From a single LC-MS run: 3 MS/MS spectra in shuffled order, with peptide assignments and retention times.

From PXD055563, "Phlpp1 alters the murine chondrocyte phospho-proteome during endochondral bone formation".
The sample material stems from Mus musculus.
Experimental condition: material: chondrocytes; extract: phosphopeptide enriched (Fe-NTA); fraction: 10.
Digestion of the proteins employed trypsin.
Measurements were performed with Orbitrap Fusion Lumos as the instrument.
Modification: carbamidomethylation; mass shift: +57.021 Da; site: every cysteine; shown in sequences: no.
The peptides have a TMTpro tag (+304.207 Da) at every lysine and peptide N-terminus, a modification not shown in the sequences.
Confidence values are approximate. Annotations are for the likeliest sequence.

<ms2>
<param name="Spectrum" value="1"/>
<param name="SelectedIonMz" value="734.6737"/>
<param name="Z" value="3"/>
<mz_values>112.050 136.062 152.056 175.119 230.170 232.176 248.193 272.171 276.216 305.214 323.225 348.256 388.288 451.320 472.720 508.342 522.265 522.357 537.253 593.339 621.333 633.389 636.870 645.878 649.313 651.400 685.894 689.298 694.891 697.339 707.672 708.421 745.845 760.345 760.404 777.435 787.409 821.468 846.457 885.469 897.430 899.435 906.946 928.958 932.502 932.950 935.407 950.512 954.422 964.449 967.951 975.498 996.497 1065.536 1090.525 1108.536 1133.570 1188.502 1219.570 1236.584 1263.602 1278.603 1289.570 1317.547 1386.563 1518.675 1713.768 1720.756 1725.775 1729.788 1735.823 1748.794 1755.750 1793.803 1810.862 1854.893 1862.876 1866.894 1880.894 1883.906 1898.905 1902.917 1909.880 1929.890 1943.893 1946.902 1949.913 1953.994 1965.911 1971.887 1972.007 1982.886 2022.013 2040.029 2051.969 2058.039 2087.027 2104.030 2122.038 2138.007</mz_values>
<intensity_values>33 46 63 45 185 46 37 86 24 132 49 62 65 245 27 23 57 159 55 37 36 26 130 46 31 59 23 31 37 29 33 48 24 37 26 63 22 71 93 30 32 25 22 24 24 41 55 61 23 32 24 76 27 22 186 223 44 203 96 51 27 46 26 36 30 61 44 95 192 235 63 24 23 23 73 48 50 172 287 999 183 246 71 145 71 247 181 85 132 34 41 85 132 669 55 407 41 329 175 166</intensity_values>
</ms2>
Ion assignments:
tag ion	305.214
y(1)	451.320
b(5)++	472.720
b(2)	522.265
y(2)	522.357
a(3)	593.339
b(3)	621.333
y(3)-H2O	633.389
y(3)	651.400
b(4)-NH3	760.404
b(4)	777.435
y(5)-CH4SO	821.468
b(5)-H3PO4	846.457
y(5)	885.469
y(6)-CH4SO	950.512
b(6)-H3PO4	975.498
y(6)-H2O	996.497
y(7)-CH4SO	1065.536
b(7)-H3PO4	1090.525
b(7)	1188.502
b(8)-H3PO4	1219.570
b(8)	1317.547
b(9)-H2O	1386.563
Top hit: GCVRS(ph)EDESM(ox)EAK
ID confidence: high
Elution time: 39.0 minutes

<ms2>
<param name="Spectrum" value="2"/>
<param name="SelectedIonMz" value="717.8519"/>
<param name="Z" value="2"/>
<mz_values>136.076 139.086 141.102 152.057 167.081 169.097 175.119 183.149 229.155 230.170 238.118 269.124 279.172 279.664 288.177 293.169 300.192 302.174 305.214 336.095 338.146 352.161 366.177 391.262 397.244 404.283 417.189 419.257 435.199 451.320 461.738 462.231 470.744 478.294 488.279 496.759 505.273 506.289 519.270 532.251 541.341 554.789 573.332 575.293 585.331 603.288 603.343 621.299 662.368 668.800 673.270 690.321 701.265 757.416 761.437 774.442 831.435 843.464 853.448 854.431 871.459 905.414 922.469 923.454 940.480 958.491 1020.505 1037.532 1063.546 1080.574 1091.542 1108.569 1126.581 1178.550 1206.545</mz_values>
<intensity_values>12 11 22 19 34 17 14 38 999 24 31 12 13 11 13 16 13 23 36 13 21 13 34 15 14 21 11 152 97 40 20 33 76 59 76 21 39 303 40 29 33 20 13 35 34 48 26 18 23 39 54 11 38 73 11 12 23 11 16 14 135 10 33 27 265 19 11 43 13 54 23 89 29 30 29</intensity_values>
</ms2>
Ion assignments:
int PA-CO	141.102
int PA	169.097
y(2)	229.155
int PGN	269.124
y(3)	300.192
tag ion	305.214
int S(ph)PA	336.095
int PPGN	366.177
a(1)	391.262
y(4)	397.244
b(1)	419.257
a(2)	478.294
b(2)-H2O	488.279
b(2)	506.289
b(3)-H2O	585.331
b(3)	603.343
b(5)	757.416
y(9)-H3PO4	831.435
a(6)	843.464
b(6)-H2O	853.448
b(6)-NH3	854.431
b(6)	871.459
b(7)-H3PO4	940.480
b(8)-H3PO4	1037.532
b(9)-H3PO4	1108.569
a(9)	1178.550
b(9)	1206.545
Top hit: NSPPGNS(ph)PAPL
ID confidence: high
Elution time: 65.5 minutes

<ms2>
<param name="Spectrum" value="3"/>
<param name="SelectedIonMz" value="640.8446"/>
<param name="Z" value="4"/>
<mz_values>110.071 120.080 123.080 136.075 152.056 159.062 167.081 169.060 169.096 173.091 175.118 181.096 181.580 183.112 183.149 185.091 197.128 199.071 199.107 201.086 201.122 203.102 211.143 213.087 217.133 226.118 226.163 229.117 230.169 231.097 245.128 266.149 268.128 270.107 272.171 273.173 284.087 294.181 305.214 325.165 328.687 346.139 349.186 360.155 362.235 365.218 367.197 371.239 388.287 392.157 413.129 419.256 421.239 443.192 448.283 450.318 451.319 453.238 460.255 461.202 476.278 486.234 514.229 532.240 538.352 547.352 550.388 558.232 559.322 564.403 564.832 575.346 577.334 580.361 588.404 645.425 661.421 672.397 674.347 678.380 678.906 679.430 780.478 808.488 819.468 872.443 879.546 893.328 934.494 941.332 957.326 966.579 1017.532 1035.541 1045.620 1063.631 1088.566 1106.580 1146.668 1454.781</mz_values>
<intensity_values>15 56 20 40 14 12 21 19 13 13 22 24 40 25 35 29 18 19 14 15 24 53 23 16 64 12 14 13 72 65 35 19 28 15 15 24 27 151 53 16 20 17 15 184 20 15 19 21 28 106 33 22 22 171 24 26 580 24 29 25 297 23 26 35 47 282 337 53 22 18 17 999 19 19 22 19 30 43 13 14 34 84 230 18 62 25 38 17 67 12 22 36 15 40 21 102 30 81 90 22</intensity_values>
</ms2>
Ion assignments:
imm(F)	120.080
int PS-H2O	167.081
int AP	169.096
int TA	173.091
int VT-H2O	183.112
int PL-CO	183.149
int PS	185.091
int VP	197.128
int VT	201.122
int TE-CO	203.102
int PL	211.143
int TE-H2O	213.087
int PF-CO	217.133
y(1)++	226.163
int EV	229.117
int TE	231.097
int PF	245.128
tag ion	305.214
int PFD	360.155
b(1)	362.235
int PLT(ph)	392.157
b(2)	419.256
a(3)	448.283
y(1)	451.319
int PFDT	461.202
b(3)	476.278
int PFDTA	532.240
a(4)	547.352
y(2)	550.388
b(4)	575.346
y(3)-H2O	661.421
b(5)	672.397
y(10)-H3PO4++	678.906
y(3)	679.430
y(4)	780.478
b(6)	819.468
y(5)	879.546
b(7)	934.494
y(6)	966.579
b(8)-H2O	1017.532
b(8)	1035.541
y(7)-H2O	1045.620
y(7)	1063.631
b(9)-H2O	1088.566
b(9)	1106.580
y(8)-H3PO4	1146.668
y(10)	1454.781
Top hit: GGGVPFDTAPLT(ph)PSVTEVK
ID confidence: high
Elution time: 104.0 minutes